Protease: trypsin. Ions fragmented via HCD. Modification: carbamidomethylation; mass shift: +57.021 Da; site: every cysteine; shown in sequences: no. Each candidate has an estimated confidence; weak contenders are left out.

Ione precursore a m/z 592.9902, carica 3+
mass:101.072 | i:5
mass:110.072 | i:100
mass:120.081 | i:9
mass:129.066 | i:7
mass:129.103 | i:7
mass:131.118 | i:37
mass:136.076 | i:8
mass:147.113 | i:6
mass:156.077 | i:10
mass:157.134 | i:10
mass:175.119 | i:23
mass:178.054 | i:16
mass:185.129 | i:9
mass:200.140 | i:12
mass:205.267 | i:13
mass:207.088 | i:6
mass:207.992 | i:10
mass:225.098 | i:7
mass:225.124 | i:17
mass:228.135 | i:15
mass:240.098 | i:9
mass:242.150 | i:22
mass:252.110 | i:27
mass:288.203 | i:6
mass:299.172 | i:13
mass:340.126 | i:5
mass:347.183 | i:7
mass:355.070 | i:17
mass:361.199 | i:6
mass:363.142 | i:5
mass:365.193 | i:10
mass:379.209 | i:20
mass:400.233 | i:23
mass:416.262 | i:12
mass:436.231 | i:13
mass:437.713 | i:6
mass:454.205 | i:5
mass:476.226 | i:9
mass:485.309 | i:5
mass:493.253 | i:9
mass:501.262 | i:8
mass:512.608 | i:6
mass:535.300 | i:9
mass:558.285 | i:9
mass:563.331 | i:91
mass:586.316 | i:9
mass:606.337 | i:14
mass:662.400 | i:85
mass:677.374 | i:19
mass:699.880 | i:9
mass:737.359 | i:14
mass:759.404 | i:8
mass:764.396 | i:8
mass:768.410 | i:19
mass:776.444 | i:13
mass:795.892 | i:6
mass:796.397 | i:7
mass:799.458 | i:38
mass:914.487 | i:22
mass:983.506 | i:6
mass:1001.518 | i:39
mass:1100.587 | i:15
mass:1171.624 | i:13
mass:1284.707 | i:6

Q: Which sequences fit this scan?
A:
1) LQHNLAVSN[Deamidated]HVFQLR, probability 0.99

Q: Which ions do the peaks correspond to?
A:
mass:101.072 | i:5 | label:immonium Q
mass:110.072 | i:100 | label:immonium H
mass:120.081 | i:9 | label:immonium F
mass:129.066 | i:7 | label:n/a
mass:129.103 | i:7 | label:n/a
mass:131.118 | i:37 | label:n/a
mass:136.076 | i:8 | label:n/a
mass:147.113 | i:6 | label:n/a
mass:156.077 | i:10 | label:n/a
mass:157.134 | i:10 | label:internal-LA-CO
mass:175.119 | i:23 | label:y1
mass:178.054 | i:16 | label:n/a
mass:185.129 | i:9 | label:internal-LA
mass:200.140 | i:12 | label:internal-NL-CO
mass:205.267 | i:13 | label:n/a
mass:207.088 | i:6 | label:n/a
mass:207.992 | i:10 | label:n/a
mass:225.098 | i:7 | label:n/a
mass:225.124 | i:17 | label:b2-NH3
mass:228.135 | i:15 | label:internal-NL
mass:240.098 | i:9 | label:n/a
mass:242.150 | i:22 | label:b2
mass:252.110 | i:27 | label:internal-HN
mass:288.203 | i:6 | label:y2
mass:299.172 | i:13 | label:internal-NLA
mass:340.126 | i:5 | label:internal-SN[Deamidated]H
mass:347.183 | i:7 | label:n/a
mass:355.070 | i:17 | label:n/a
mass:361.199 | i:6 | label:b3-H2O
mass:363.142 | i:5 | label:n/a
mass:365.193 | i:10 | label:internal-HNL
mass:379.209 | i:20 | label:b3
mass:400.233 | i:23 | label:y6^2
mass:416.262 | i:12 | label:y3
mass:436.231 | i:13 | label:internal-HNLA
mass:437.713 | i:6 | label:n/a
mass:454.205 | i:5 | label:n/a
mass:476.226 | i:9 | label:b4-NH3
mass:485.309 | i:5 | label:n/a
mass:493.253 | i:9 | label:b4
mass:501.262 | i:8 | label:y8^2
mass:512.608 | i:6 | label:y13^3
mass:535.300 | i:9 | label:n/a
mass:558.285 | i:9 | label:b10^2
mass:563.331 | i:91 | label:y4
mass:586.316 | i:9 | label:y10^2
mass:606.337 | i:14 | label:b5
mass:662.400 | i:85 | label:y5
mass:677.374 | i:19 | label:b6
mass:699.880 | i:9 | label:y12^2
mass:737.359 | i:14 | label:n/a
mass:759.404 | i:8 | label:n/a
mass:764.396 | i:8 | label:n/a
mass:768.410 | i:19 | label:y13^2
mass:776.444 | i:13 | label:b7
mass:795.892 | i:6 | label:n/a
mass:796.397 | i:7 | label:n/a
mass:799.458 | i:38 | label:y6
mass:914.487 | i:22 | label:y7
mass:983.506 | i:6 | label:y8-H2O
mass:1001.518 | i:39 | label:y8
mass:1100.587 | i:15 | label:y9
mass:1171.624 | i:13 | label:y10
mass:1284.707 | i:6 | label:y11